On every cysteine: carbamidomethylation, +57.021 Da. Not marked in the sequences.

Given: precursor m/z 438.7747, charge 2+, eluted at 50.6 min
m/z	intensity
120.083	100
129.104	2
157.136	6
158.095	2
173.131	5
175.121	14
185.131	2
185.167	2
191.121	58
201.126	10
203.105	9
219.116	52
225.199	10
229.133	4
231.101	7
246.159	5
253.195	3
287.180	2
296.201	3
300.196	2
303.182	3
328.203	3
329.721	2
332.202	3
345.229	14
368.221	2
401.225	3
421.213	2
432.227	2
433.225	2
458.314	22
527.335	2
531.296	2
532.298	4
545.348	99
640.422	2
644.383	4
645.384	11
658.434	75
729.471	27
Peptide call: FAISLVAR
How sure: firm
Molecular formula: C41H69N11O10; Theoretical neutral mass: 875.5229 Da; Error: +13.6 ppm; Cleavages seen: 7 of 7; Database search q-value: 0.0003; Observed mass: 875.535 Da; Order taken from the database: none
Fragment ions:
y1	175.121
y2	246.159
y3	345.229
y4	458.314
y5	545.348
y6	658.434
y6(2+)	329.721
y7	729.471
b2	219.116
b3	332.202
y1-NH3	158.095
y2-NH3	229.133
y3-NH3	328.203
y5-H2O	527.335
y6-H2O	640.422
b4-H2O	401.225
a2	191.121
int. AI-CO	157.136
int. IS-CO	173.131
int. AI	185.131
int. IS	201.126
int. SLV	300.196
immonium F	120.083

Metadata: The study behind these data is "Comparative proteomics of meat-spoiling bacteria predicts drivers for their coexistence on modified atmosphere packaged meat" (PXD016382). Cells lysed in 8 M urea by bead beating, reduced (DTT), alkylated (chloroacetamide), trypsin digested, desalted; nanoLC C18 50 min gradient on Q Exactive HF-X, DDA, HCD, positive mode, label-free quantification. Sample details: material: bacterial cells; medium: meat simulation medium; time: exponential growth phase. The enzyme used for digestion was trypsin. Note that the data were acquired on Q Exactive HF-X with HCD fragmentation.